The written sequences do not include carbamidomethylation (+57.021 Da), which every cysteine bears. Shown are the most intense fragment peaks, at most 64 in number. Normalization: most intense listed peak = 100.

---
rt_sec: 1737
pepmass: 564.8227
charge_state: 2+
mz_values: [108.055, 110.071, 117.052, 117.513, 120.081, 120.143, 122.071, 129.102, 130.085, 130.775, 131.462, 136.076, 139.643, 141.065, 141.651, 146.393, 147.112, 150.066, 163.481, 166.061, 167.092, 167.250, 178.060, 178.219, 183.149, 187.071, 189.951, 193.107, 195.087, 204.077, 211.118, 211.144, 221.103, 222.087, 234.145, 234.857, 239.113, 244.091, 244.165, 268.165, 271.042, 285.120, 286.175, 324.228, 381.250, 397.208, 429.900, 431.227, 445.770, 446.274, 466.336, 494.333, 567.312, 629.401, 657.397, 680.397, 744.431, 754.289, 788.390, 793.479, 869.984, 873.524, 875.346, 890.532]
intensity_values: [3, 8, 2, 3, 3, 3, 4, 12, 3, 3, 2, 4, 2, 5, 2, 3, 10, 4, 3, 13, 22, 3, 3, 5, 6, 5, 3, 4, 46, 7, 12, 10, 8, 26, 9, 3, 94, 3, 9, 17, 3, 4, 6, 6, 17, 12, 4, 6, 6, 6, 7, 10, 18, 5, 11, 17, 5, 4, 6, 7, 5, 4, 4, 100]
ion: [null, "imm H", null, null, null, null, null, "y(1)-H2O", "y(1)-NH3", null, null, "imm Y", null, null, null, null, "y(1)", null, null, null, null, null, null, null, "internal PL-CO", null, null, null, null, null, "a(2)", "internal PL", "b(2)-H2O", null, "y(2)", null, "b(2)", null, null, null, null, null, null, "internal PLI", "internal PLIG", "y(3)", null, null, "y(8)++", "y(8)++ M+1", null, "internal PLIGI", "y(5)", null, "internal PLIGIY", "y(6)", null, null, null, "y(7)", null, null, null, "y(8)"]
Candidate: THPLIGIYSK 0.99
Modified residues: none
Molecular formula: C53H85N13O14
Explained intensity: 58%
Cleavages seen: 7 of 9
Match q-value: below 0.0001
Protein: Probable molybdenum cofactor guanylyltransferase (mobA, A5FAX4)
Organism: Flavobacterium johnsoniae

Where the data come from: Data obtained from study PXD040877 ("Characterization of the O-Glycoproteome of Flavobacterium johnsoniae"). Organism: Flavobacterium johnsoniae UW101. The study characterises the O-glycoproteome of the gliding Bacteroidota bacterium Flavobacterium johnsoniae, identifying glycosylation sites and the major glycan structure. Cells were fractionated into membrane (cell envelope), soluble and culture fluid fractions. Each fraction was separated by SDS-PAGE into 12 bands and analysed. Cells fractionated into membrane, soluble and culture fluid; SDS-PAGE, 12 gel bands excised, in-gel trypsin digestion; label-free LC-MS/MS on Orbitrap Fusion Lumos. Conditions of this sample: strain: UW101; extract: SDS-PAGE gel bands, trypsin digest. enzyme=trypsin. The data come from Orbitrap Fusion Lumos.